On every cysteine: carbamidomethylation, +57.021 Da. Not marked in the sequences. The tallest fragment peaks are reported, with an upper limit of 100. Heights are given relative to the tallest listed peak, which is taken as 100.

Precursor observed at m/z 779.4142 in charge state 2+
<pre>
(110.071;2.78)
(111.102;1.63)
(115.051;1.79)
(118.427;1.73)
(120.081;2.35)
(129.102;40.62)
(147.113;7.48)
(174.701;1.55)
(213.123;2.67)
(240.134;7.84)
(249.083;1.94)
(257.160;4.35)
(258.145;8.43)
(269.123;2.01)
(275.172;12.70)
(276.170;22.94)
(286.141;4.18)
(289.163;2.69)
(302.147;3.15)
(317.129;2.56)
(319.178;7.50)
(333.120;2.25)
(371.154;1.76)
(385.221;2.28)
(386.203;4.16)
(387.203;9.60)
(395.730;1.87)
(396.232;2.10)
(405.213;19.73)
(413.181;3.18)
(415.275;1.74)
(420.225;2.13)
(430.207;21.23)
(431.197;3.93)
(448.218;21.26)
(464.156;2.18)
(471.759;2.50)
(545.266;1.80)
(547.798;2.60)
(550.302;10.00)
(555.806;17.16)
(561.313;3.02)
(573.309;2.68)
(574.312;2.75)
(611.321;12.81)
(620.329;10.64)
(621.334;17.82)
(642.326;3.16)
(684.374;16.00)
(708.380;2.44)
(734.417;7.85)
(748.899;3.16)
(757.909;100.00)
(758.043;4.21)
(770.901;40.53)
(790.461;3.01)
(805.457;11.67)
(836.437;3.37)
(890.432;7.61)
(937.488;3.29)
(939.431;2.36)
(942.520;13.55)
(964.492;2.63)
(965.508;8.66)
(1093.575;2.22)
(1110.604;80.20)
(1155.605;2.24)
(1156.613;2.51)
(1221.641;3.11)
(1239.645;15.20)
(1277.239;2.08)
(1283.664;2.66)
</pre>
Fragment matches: 110.071 (H immonium), 120.081 (F immonium), 129.102 (y1-H2O), 147.113 (y1), 257.160 (y2-H2O), 258.145 (y2-NH3), 275.172 (y2), 302.147 (b2-NH3), 319.178 (b2), 385.221 (y3-H2O), 386.203 (y3-NH3), 420.225 (a3), 430.207 (b3-H2O), 431.197 (b3-NH3), 448.218 (b3), 471.759 (y8²⁺), 545.266 (b4), 550.302 (y4), 555.806 (y10²⁺), 561.313 (internal-PAHALA), 611.321 (y11-H2O²⁺), 620.329 (y11²⁺), 621.334 (y5), 642.326 (b11²⁺), 684.374 (y12²⁺), 734.417 (y6), 770.901 (prec-NH3²⁺), 805.457 (y7), 937.488 (b8), 942.520 (y8), 1093.575 (y10-NH3), 1110.604 (y10), 1155.605 (b10), 1156.613 (b10 iso1), 1221.641 (y11-H2O), 1239.645 (y11), 1283.664 (b11)
Rank 1: (+43.01)-FKEPAHALAFQQK
Est. probability: 0.99
Runners-up: -
Calculated monoisotopic mass: 1556.8100 Da
Error: +2.5 ppm
Explained intensity: 63%
From protein: RNA-binding protein 33 (RBM33, Q96EV2)
Measured neutral mass: 1556.814 Da
Order not fixed by the main ion series: none

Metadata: Source species: Homo sapiens. The sample: strain: U2OS; extract: His10-SUMO-2 conjugate purification (denaturing). The digesting enzyme was trypsin. Fragmentation used: HCD.